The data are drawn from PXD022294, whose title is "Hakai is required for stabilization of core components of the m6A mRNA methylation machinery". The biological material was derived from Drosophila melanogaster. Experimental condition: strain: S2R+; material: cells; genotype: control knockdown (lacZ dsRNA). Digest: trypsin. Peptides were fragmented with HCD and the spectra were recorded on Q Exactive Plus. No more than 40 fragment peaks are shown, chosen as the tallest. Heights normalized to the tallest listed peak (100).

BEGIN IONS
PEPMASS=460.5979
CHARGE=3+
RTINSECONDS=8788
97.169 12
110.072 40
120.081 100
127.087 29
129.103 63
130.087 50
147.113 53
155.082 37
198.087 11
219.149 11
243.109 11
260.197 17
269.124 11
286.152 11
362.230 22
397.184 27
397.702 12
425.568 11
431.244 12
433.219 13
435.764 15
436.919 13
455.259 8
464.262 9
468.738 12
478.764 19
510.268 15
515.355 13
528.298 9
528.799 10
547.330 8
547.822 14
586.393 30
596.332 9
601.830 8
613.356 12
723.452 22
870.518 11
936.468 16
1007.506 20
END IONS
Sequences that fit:
1. (+26)-AGNQLFHAAALLK 0.85
Modified residues: an acetaldehyde adduct on the N-terminus; Precursor mass error: -0.2 ppm; Share of listed intensity explained: 81%; Backbone bonds with an ion: 11 of 12; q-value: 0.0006; Source protein: Eukaryotic translation initiation factor 3 subunit A (eIF3a, Q9VN25); Residues: 290-302; Taxon: Drosophila melanogaster
What each peak is: 120.081 imm. F; 129.103 y1-H2O; 147.113 y1; 130.087 y1-NH3; 110.072 imm. H; 155.082 b2; 586.393 y6; 127.087 a2; 397.184 b4; 362.230 y7++; 723.452 y7; 1007.506 b10; 260.197 y2; 936.468 b9; 435.764 y8++; 510.268 b5; 547.822 y10-NH3++; 433.219 b8++; 515.355 y5; 397.702 b7++; 468.738 b9++; 613.356 y11++; 269.124 b3; 870.518 y8; 243.109 int. NQ